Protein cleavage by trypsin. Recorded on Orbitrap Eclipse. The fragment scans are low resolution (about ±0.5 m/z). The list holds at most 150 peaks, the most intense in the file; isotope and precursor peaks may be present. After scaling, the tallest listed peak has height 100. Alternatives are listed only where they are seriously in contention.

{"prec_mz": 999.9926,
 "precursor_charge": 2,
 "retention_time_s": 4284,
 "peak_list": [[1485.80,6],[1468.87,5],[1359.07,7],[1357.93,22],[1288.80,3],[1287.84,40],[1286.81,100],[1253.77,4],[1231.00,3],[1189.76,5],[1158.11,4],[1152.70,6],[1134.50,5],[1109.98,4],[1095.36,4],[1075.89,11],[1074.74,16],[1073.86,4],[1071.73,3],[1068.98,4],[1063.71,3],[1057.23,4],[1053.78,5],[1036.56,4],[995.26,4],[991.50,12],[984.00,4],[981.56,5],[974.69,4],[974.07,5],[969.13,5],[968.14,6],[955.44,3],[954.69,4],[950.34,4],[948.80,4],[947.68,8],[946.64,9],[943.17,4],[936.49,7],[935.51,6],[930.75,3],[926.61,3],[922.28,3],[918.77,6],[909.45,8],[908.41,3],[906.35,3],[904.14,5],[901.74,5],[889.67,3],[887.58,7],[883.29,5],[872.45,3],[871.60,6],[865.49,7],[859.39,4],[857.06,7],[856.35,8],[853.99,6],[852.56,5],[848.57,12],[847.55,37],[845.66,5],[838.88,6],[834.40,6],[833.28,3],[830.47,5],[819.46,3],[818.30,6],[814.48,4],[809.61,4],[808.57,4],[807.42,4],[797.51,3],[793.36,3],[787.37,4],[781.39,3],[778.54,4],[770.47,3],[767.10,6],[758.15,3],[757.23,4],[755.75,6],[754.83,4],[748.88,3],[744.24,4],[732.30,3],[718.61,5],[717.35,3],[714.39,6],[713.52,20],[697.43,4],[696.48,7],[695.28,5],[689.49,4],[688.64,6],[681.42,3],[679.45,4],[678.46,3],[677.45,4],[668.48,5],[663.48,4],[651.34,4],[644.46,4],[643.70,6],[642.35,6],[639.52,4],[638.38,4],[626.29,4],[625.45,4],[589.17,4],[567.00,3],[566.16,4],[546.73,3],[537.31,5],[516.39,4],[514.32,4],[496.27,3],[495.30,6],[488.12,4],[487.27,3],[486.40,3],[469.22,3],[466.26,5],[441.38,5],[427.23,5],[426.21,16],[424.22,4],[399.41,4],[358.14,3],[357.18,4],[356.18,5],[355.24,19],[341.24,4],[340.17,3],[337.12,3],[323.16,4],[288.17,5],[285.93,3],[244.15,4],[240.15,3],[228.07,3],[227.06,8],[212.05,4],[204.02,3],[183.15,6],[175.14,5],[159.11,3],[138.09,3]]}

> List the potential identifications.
{"SAEPEQAPDGAVPAYLLDR": "secure"}

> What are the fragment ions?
[(159.11, "b2"), (175.14, "y1"), (288.17, "b3"), (486.40, "a5"), (514.32, "b5"), (516.39, "y4"), (625.45, "b6-NH3"), (642.35, "b6"), (679.45, "y5"), (696.48, "b7-NH3"), (697.43, "b7-NH3 iso1"), (713.52, "b7"), (714.39, "b7 iso1"), (793.36, "b8-NH3"), (847.55, "y7"), (848.57, "y7 iso1"), (946.64, "y8"), (1036.56, "b11-NH3"), (1074.74, "y10"), (1075.89, "y10 iso1"), (1152.70, "b12"), (1189.76, "y11"), (1286.81, "y12"), (1287.84, "y12 iso1"), (1357.93, "y13"), (1359.07, "y13 iso1"), (1468.87, "y14-NH3"), (1485.80, "y14")]

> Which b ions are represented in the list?
b2, b3, b5, b6, b7 and b12.